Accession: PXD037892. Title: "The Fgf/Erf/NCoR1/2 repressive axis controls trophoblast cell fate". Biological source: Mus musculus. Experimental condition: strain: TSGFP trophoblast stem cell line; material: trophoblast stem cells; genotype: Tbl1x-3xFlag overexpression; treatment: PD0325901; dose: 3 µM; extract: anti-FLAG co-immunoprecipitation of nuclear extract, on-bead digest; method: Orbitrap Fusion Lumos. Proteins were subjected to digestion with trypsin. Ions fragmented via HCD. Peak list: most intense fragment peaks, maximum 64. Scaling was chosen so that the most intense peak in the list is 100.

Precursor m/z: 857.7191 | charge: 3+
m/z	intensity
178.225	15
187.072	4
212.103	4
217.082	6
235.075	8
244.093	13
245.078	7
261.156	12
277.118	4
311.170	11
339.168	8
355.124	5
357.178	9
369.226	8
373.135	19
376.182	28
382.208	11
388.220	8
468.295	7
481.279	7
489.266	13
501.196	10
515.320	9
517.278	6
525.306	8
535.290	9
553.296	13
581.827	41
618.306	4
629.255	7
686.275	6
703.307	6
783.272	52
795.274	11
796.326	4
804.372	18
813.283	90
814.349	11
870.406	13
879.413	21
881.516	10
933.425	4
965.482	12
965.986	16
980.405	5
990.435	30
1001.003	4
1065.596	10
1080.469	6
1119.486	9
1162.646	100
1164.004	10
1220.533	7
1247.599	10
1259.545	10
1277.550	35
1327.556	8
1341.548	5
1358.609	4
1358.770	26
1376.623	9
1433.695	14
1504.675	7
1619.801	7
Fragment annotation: 217.082: a2, 244.093: internal GEG, 245.078: b2, 261.156: y3, 311.170: internal PGVG, 355.124: b3-18, 373.135: b3, 376.182: y4, 382.208: internal QPGV, 481.279: internal PGVGAV, 489.266: y5, 501.196: b5, 618.306: y6, 629.255: b6, 686.275: b7, 796.326: b8-18, 804.372: y8, 870.406: y19-18^2, 879.413: y19^2, 933.425: y9, 990.435: y10, 1119.486: y11, 1220.533: y12, 1259.545: y13-18, 1277.550: y13, 1358.609: y14-18, 1376.623: y14, 1504.675: y16
Ranking:
* DEQGAQGQPGVGAVGTEGEGEELN[Deamidated]GGK [confident]
Mods: deamidation on N24; Elemental formula: C103H163N31O46; Cleavages seen: 18 of 26; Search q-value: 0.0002; Neutral mass: 2570.135 Da